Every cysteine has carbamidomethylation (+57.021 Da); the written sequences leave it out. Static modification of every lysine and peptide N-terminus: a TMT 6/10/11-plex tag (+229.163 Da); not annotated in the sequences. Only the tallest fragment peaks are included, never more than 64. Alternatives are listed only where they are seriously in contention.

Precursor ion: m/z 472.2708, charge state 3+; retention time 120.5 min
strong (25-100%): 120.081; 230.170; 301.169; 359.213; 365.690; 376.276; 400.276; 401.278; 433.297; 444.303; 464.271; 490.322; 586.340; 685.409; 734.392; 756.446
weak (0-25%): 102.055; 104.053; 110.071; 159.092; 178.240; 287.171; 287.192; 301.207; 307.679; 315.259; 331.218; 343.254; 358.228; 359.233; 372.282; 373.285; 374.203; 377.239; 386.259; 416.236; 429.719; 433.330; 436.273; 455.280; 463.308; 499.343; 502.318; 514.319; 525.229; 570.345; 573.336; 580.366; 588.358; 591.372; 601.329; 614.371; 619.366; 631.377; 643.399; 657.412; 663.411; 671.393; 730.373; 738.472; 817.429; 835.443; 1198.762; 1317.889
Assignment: FLEDTFGK
Probability correct: 99%
Modified residues: only the fixed ones
Molecular formula: C61[13C]8H105N11[15N]2O18
Calculated mass: 1413.7910 Da
Precursor mass error: -0.3 ppm
Share of listed intensity explained: 35%
Protein match: Lysosomal alpha-mannosidase (MAN2B1, O46432)
Neutral mass: 1413.791 Da
Residues whose order the peaks leave open: none
Labelled peaks:
mz,ion
433.297,y2
120.081,immonium F
734.392,b4
230.170,intact tag
490.322,b2
376.276,y1
619.366,b3
580.366,y3
817.429,b5-18
377.239,b1
835.443,b5
102.055,immonium E
591.372,a3

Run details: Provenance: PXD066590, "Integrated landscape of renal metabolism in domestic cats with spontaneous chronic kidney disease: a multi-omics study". The material is from Felis catus. Proteins were subjected to digestion with trypsin. Instrument for these spectra: Orbitrap Fusion Lumos.